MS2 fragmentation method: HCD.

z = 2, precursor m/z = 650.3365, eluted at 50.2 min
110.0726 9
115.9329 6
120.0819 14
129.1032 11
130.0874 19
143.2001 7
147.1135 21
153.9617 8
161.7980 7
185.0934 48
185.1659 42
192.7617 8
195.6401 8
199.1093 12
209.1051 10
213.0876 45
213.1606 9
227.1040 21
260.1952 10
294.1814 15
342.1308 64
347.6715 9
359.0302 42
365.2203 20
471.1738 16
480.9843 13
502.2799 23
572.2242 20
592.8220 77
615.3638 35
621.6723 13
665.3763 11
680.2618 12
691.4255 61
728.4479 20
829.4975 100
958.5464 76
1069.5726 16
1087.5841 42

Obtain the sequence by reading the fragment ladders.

Precursor m/z = 650.3365, charge = 2+, neutral mass = 1298.658 Da.

For the y series, read from the C-terminus and start from water plus a proton (19.018):
y1 147.1135: +128.0957 = K
y2 294.1814: +147.0679 = F
y3 365.2203: +71.0389 = A
y4 502.2799: +137.0596 = H
y5 615.3638: +113.0839 = L/I
y6 728.4479: +113.0841 = L/I
y7 829.4975: +101.0496 = T
y8 958.5464: +129.0489 = E
y9 1087.5841: +129.0377 = E
Gap from the last y ion to MH+: 212.08 = maybe D + P; order not shown

The b ions, taken from the N-terminus, build up from a proton (1.007):
b2 213.0876: +212.0803 = maybe D + P; order not shown
b3 342.1308: +129.0432 = E
b4 471.1738: +129.0430 = E
b5 572.2242: +101.0504 = T

These singly charged ions give only part of the sequence: (212.0803 Da)EETLLHAFK. Mass does not tell L from I, so L stands for either.

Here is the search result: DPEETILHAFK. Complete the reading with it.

212.0803: DP, 212.080 by calculation
Peptide mass: 1298.651 Da (calculated).

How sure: 99%
Annotated peaks: 110.07 immonium H, 120.08 immonium F, 129.10 y1-H2O, 130.09 y1-NH3, 147.11 y1, 185.09 a2, 199.11 internal PE-CO, 209.11 internal HA, 213.09 b2, 227.10 internal PE, 294.18 y2, 342.13 b3, 365.22 y3, 471.17 b4, 502.28 y4, 572.22 b5, 592.82 y10^2+, 615.36 y5, 728.45 y6, 829.50 y7, 958.55 y8, 1069.57 y9-H2O, 1087.58 y9